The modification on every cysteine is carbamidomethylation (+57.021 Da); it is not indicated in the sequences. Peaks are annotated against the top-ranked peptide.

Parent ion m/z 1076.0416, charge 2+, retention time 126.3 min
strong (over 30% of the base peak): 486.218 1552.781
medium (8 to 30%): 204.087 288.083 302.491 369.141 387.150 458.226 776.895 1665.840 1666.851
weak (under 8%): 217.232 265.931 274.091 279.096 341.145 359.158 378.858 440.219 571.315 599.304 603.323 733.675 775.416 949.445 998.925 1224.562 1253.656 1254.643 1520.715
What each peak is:
- 603.323: y6
- 1253.656: y11
- 1552.781: y14
- 776.895: y14++
- 1665.840: y15
- 288.083: b3
- 387.150: b4
- 486.218: b5
- 599.304: b6
- 369.141: b4-H2O
- 359.158: a4
- 458.226: a5
- 279.096: internal-DY
- 1666.851: y15 M+1
What it could be:
1) N(+0.98)GDVVIPSDYFQIVGGSNLR - 85%
Modified residues: deamidation on N1; Theoretical neutral mass: 2150.0644 Da; Matched intensity: 70%; Backbone bonds with an ion: 6 of 19; Species: Homo sapiens; Neutral mass: 2150.069 Da; Order taken from the database: N1-D3, P7-D9, Y10-V14, G15-R20

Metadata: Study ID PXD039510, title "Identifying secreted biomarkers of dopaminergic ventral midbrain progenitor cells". Sample: Homo sapiens. The sample: method: label-free LC-MS/MS, Q Exactive HF-X. Proteins were subjected to digestion with trypsin. The technique used to fragment the peptides was HCD.